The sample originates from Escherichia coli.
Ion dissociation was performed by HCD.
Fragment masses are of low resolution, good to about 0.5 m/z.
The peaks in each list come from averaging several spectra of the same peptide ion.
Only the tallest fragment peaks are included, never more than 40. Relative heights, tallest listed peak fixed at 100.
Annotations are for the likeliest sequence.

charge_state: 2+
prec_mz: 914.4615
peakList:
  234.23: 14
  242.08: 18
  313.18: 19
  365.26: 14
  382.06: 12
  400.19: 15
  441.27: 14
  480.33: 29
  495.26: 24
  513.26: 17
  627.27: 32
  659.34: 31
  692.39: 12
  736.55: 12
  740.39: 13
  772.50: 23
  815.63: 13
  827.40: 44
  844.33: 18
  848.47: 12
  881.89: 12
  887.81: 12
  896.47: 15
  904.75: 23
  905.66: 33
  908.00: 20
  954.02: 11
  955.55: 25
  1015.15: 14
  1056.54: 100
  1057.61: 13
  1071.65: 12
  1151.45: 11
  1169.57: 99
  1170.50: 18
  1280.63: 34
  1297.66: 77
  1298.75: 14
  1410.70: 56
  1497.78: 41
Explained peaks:
- 234.23: y2+ +SK
- 365.26: y3+ +M
- 480.33: y4+ +D
- 627.27: y5+ +F
- 740.39: y6+ +I
- 827.40: y7+ +S
- 955.55: y8+ +Q
- 1056.54: y9+ +T
- 1169.57: y10+ +L
- 1297.66: y11+ +Q
- 1410.70: y12+ +L
- 1497.78: y13+ +S
- 659.34: b7+
- 772.50: b8+ +L
- 1280.63: y11-NH3+
- 242.08: b3-H2O+
- 313.18: b4-H2O+
- 400.19: b5-H2O+
- 513.26: b6-H2O+
- 905.66: precursor-H2O++
- 1057.61: y9+ iso1
- 1170.50: y10+ iso1
- 1298.75: y11+ iso1
ID: ATSASLQLTQSIFDMSK, probability 99%
Formula: C78H130N20O28S; Source protein: Outer membrane protein TolC (tolC, P02930); Residues: 86-102; Protein's organism: Escherichia coli